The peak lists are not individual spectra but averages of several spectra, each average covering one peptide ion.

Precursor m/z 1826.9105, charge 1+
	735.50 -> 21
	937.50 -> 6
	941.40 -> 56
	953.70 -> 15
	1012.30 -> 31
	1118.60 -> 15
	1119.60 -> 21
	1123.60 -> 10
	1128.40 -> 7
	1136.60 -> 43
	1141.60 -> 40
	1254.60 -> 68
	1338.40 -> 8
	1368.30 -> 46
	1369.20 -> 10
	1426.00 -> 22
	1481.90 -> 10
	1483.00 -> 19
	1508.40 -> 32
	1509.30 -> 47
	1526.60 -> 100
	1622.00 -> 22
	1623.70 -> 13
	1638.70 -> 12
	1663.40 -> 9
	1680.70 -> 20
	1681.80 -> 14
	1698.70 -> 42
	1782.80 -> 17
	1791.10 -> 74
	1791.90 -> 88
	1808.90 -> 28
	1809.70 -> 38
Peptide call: GMPLYEHIAELNGTPGK, 0.99
Modified residues: none
Chemical formula: C81H127N21O25S
Intensity explained: 47%
Bonds covered: 9 of 16
Protein: Enolase (eno, P0A6P9)
Position in protein: 127-143
Taxon: Escherichia coli
Peak assignments:
m/z 1526.60: b14
m/z 1254.60: b11
m/z 941.40: b8
m/z 1136.60: y11
m/z 1141.60: b10
m/z 1012.30: b9
m/z 1808.90: p-18
m/z 1119.60: y11-17
m/z 1680.70: b16
m/z 1118.60: y11-18
m/z 1681.80: b16 isotope
m/z 1623.70: b15
m/z 1638.70: y15
m/z 1123.60: b10-18

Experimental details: The sample was taken from Escherichia coli. Fragmentation technique: CID. Fragment masses are of low resolution, good to about 0.5 m/z.